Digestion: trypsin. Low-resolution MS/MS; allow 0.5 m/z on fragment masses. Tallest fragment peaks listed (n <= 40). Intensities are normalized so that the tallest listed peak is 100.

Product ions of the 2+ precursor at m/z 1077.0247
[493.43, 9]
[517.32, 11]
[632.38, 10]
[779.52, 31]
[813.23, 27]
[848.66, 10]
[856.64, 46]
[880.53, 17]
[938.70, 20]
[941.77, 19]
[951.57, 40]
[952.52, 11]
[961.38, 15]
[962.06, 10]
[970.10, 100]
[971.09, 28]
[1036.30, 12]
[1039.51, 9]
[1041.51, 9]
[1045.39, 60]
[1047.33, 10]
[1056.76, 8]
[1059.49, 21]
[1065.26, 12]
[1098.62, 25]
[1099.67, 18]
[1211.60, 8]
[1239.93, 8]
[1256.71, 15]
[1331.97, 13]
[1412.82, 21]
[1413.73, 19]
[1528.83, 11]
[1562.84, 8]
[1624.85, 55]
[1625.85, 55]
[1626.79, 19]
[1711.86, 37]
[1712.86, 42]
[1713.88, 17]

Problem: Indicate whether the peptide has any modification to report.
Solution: Yep: oxidation on M12.

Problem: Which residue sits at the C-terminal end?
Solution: Lysine (K).

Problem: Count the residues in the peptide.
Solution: The peptide is 21 residues long.

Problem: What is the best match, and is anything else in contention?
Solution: TIGGISPDSNLM[Oxidation]ATFDEGIAK
Estimated confidence: 99%

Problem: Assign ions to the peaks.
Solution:
517.32,y5
632.38,y6
779.52,y7
813.23,y15++
856.64,y16++
880.53,y8
941.77,y18++
951.57,y9
952.52,y9 iso1
970.10,y19++
1098.62,y10
1099.67,y10 iso1
1211.60,y11
1256.71,b13-NH3
1412.82,y13
1413.73,y13 iso1
1624.85,y15
1625.85,y15 iso1
1711.86,y16
1712.86,y16 iso1